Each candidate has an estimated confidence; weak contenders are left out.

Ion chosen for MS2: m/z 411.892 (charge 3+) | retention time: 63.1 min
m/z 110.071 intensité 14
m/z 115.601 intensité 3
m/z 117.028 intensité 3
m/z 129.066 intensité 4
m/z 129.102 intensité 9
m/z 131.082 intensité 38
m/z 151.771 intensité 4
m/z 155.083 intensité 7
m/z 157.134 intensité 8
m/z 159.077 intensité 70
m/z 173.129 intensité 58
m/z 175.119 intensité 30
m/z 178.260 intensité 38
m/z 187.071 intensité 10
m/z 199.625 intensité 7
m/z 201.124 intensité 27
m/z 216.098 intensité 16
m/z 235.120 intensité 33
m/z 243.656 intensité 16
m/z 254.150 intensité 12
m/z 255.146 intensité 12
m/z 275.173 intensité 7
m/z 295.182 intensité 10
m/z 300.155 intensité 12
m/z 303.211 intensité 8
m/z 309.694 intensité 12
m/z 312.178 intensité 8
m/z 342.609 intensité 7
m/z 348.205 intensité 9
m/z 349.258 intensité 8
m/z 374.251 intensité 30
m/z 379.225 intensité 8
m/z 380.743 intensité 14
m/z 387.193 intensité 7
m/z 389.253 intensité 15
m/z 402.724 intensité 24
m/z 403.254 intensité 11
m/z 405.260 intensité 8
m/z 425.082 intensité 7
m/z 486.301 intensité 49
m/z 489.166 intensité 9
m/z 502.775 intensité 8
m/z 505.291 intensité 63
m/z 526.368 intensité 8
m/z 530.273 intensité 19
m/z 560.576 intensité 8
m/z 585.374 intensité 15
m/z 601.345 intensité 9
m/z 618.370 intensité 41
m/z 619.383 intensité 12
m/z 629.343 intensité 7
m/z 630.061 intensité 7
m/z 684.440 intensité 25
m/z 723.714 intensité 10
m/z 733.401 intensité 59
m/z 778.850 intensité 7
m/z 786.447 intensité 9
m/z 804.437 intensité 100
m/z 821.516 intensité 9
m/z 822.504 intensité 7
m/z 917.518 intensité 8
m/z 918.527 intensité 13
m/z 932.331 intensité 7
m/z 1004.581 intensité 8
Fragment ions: 804.437: y7 | 159.077: b2 | 505.291: y4 | 733.401: y6 | 173.129: internal-SL-CO | 618.370: y5 | 131.082: a2 | 374.251: y3 | 175.119: y1 | 201.124: internal-SL | 402.724: y7^2 | 530.273: b11^2 | 216.098: internal-GAS | 309.694: y5^2 | 300.155: internal-LAD | 187.071: internal-AD | 601.345: y5-NH3 | 303.211: y2 | 917.518: y8 | 502.775: y9^2 | 129.066: internal-GA
Likeliest peptide: TGASLADIMAKR (confidence 0.99)
Molecular formula: C51H92N16O17S | Calculated mass: 1232.6547 Da | Share of listed intensity explained: 56% | Cleavages seen: 10 of 11 | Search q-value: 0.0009 | Organism: Homo sapiens | Residues whose order the peaks leave open: T1-G2

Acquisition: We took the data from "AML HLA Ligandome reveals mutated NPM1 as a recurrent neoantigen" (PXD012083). Species: Homo sapiens. The sample: clinical group: acute myeloid leukemia; extract: HLA-bound peptides (immunoprecipitation). These are peptides measured without any protease digest. Fragmentation | HCD.